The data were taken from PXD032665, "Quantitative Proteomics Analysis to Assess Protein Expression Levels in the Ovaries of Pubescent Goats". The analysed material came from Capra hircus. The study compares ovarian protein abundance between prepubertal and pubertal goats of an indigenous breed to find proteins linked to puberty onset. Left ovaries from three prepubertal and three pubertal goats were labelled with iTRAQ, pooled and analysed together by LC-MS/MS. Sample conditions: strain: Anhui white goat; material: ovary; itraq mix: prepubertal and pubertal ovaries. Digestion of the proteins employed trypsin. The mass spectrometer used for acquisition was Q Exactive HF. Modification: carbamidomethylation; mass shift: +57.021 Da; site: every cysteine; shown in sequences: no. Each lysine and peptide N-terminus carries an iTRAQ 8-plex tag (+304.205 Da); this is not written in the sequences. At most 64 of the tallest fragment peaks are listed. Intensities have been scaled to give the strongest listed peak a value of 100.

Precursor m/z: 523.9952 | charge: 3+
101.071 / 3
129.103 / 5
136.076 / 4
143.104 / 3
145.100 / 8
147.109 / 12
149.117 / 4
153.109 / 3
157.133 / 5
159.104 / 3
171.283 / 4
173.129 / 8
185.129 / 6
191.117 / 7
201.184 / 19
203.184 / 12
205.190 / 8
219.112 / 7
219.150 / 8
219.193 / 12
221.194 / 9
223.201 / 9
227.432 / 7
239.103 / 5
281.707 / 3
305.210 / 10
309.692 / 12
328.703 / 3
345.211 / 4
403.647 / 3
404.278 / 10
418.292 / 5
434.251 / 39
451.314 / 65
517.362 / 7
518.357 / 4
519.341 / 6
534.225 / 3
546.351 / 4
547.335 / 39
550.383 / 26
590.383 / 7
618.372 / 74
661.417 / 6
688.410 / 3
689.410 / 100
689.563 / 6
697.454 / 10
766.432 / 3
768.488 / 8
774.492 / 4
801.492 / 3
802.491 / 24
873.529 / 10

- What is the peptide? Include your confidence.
  ELAAIAFVK
Certainty: very strong
Runners-up: n/a

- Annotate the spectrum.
  internal-LA-CO at 157.133 | internal-LA at 185.129 | internal-AF-CO at 191.117 | internal-AF at 219.112 | cleaved tag at 305.210 | b1 at 434.251 | y1 at 451.314 | a2 at 519.341 | b2 at 547.335 | y2 at 550.383 | a3 at 590.383 | b3 at 618.372 | a4 at 661.417 | b4 at 689.410 | y3 at 697.454 | y4 at 768.488 | a5 at 774.492 | b5 at 802.491 | b6 at 873.529

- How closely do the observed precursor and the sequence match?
  The m/z calculates to 523.9990, so the error is -7.2 ppm.

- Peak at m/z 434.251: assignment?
  m/z 434.251, ion b1, the first residue (E), charge 1+.

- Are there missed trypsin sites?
  No site was missed.

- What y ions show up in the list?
  y1, y2, y3 and y4.